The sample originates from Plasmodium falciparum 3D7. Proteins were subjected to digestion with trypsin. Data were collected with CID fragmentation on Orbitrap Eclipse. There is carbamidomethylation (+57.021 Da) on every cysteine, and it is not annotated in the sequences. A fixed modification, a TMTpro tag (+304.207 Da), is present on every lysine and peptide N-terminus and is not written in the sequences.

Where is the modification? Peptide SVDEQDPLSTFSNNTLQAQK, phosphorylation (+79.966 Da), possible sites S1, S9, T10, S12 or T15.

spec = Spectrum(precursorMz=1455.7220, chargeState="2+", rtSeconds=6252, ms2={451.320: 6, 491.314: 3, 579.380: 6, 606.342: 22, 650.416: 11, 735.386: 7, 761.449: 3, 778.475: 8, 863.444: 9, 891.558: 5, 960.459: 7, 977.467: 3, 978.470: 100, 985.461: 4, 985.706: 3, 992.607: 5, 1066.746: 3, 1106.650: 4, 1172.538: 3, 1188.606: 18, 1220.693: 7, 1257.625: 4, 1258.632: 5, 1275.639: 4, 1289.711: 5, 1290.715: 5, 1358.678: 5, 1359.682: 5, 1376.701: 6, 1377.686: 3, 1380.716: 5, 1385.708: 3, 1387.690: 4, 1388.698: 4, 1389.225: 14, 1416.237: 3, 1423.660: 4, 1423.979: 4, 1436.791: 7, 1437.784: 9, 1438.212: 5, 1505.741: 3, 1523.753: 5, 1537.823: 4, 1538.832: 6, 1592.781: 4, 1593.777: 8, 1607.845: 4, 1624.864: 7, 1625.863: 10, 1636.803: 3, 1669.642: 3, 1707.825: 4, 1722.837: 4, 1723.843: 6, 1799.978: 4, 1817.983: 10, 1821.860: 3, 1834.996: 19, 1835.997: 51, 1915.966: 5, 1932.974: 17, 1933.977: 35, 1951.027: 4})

Assigned site S12: SVDEQDPLSTFS[Phospho]NNTLQAQK. y9 at 1387.690 and b11 at 1523.753 can be explained by S12 but not by T10. It is S12, and not S9, that fits b9 at 1275.639, y9 at 1387.690 and b11 at 1523.753. S12 fits y6 at 992.607, y7 at 1106.650 and y8 at 1220.693; the alternative, T15, fails to.

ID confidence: high, 99%
Peak labels: 451.32 y1 | 579.38 y2 | 650.42 y3 | 778.48 y4 | 891.56 y5 | 992.61 y6 | 1106.65 y7 | 1220.69 y8 | 1387.69 y9 | 1722.84 y12 | 1932.97 y14 | 491.31 b2 | 606.34 b3 | 735.39 b4 | 863.44 b5 | 978.47 b6 | 1188.61 b8 | 1275.64 b9 | 1523.75 b11 | 761.45 y4-NH3 | 1289.71 y9-H3PO4 | 1436.79 y10-H3PO4 | 1537.82 y11-H3PO4 | 1624.86 y12-H3PO4 | 1835.00 y14-H3PO4 | 960.46 b6-H2O | 1257.63 b9-H2O | 1358.68 b10-H2O | 1505.74 b11-H2O | 1592.78 b12-H3PO4 | 1258.63 b9-H2O M+1 | 1290.72 y9-H3PO4 M+1 | 1359.68 b10-H2O M+1 | 1388.70 y9 M+1 | 1437.78 y10-H3PO4 M+1 | 1538.83 y11-H3PO4 M+1 | 1625.86 y12-H3PO4 M+1 | 1723.84 y12 M+1 | 1933.98 y14 M+1